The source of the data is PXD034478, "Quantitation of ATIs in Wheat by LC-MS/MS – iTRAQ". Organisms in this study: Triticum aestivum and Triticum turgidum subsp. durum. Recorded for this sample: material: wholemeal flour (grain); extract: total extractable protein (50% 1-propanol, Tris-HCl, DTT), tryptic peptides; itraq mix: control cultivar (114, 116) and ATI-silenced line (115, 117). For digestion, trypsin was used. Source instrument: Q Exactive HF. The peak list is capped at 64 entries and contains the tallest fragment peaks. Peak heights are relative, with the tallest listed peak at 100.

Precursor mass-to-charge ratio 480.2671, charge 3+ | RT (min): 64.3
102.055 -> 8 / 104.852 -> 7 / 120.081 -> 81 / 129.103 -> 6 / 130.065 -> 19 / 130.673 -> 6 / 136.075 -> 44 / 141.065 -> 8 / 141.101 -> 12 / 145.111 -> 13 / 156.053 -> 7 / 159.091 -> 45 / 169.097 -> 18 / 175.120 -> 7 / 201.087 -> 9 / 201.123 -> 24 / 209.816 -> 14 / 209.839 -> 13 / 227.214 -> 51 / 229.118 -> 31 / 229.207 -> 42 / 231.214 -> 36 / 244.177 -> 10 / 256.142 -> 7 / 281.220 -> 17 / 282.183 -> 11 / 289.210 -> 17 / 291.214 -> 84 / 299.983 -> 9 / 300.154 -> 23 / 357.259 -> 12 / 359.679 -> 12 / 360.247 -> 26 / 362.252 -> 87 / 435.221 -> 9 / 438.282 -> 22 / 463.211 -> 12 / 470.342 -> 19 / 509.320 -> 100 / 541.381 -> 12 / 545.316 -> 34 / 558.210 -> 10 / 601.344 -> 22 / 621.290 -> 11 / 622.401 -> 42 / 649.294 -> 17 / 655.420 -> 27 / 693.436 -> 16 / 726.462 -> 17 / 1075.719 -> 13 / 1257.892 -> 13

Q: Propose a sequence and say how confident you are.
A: VEAYWPALFAK[iTRAQ4plex] 0.99

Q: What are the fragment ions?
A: 291.214 -> y1; 362.252 -> y2; 509.320 -> y3; 622.401 -> y4; 693.436 -> y5; 229.118 -> b2; 300.154 -> b3; 463.211 -> b4; 649.294 -> b5; 201.123 -> a2; 435.221 -> a4; 141.101 -> PA-CO internal; 169.097 -> PA internal; 201.087 -> EA internal; 102.055 -> E immonium; 120.081 -> F immonium; 136.075 -> Y immonium; 159.091 -> W immonium

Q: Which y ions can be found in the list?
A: y1, y2, y3, y4 and y5.

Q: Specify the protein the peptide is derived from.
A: 60S acidic ribosomal protein P1 (CFC21_098223, A0A3B6RH62, Triticum aestivum), residues 38 to 48.

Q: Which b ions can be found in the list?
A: b2, b3, b4 and b5.

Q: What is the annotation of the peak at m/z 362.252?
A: m/z 362.252 is identified as y2, representing the last 2 residues (AK), charge 1+.